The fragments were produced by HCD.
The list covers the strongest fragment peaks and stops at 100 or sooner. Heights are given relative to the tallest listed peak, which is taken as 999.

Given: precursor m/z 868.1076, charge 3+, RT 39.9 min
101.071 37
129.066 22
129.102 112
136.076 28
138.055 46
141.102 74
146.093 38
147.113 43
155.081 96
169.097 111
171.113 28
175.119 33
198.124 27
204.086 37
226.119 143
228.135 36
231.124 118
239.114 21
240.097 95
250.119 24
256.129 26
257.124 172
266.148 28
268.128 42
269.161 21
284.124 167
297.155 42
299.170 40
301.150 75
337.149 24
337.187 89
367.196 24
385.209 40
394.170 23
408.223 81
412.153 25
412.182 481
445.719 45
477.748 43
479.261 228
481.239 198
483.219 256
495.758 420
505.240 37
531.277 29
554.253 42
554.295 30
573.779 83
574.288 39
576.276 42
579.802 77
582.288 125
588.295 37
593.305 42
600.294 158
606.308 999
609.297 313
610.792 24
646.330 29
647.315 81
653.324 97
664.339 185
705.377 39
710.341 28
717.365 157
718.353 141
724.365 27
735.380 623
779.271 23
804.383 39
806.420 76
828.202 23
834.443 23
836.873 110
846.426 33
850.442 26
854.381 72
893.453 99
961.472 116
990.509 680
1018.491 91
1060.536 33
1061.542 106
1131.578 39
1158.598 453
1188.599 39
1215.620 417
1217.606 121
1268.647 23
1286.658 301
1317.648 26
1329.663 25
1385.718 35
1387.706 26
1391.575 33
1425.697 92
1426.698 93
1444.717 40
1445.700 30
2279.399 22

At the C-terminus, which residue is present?
K, that is, lysine.

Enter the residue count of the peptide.
Peptide length = 28 residues.

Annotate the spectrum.
147.11 [y1 +K] | 606.31 [y6] | 705.38 [y7 +V] | 806.42 [y8 +T] | 893.45 [y9 +S] | 990.51 [y10 +P] | 495.76 [y10^2] | 1061.54 [y11 +A] | 531.28 [y11^2] | 1158.60 [y12 +P] | 579.80 [y12^2] | 1215.62 [y13 +G] | 1286.66 [y14 +A] | 1385.72 [y15 +V] | 257.12 [b2 +QQ] | 593.31 [b6] | 664.34 [b7 +A] | 735.38 [b8 +A] | 1018.49 [b11 +PGE] | 1387.71 [b15] | 1444.72 [b16 +G] | 129.10 [y1-H2O] | 588.30 [y6-H2O] | 1268.65 [y14-H2O] | 961.47 [y21-NH3^2] | 239.11 [b2-H2O] | 240.10 [b2-NH3] | 337.15 [b3-NH3] | 505.24 [b5-NH3] | 576.28 [b6-NH3] | 646.33 [b7-H2O] | 647.32 [b7-NH3] | 717.37 [b8-H2O] | 718.35 [b8-NH3] | 1426.70 [b16-H2O] | 101.07 [a1] | 129.07 [int AG] | 141.10 [int PA-CO] | 155.08 [int PG] | 169.10 [int PA] | 171.11 [int AV] | 198.12 [int QP-CO] | 226.12 [int QP] | 228.14 [int VAG] | 256.13 [int APS] | 266.15 [int PPA] | 284.12 [int PGE] | 297.16 [int AAPG] | 299.17 [int QAV] | 337.19 [int PPAA] | 385.21 [int PSTV] | 408.22 [int PPAAA] | 412.18 [int PGEQ] | 479.26 [int PPAAAA] | 483.22 [int PGEQA] | 582.29 [int PGEQAV]

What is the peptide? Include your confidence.
QQPPAAAAPGEQAVAGPAPSTVPSSTSK (firm)

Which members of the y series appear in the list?
y1, y6, y7, y8, y9, y10, y11, y12, y13, y14 and y15.